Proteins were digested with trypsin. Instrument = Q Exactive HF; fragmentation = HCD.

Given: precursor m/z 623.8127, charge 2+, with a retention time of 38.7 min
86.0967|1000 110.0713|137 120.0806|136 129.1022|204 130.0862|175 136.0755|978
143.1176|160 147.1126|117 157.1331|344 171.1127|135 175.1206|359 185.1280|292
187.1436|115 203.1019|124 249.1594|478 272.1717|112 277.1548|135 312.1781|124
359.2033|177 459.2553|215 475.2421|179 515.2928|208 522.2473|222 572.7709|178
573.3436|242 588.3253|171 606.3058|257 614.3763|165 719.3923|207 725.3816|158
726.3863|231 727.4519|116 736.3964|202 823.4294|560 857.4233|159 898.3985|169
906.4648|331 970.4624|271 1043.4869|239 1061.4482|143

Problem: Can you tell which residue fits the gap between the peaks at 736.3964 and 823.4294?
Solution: That is a gap of 87.0330, so it matches serine (S) (residue mass 87.0320).

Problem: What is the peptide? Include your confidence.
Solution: LYM(ox)SYTLSPR, probability 0.99

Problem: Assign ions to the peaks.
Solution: 175.1206 -> y1 +R | 272.1717 -> y2 +P | 359.2033 -> y3 +S | 736.3964 -> y6 +YTL | 823.4294 -> y7 +S | 970.4624 -> y8 +M(ox) | 277.1548 -> b2 +LY | 906.4648 -> y8-CH4SO | 249.1594 -> a2 | 86.0967 -> immonium L/I | 136.0755 -> immonium Y

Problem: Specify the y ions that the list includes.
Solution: y1, y2, y3, y6, y7 and y8.

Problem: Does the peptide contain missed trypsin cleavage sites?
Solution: Count: 0.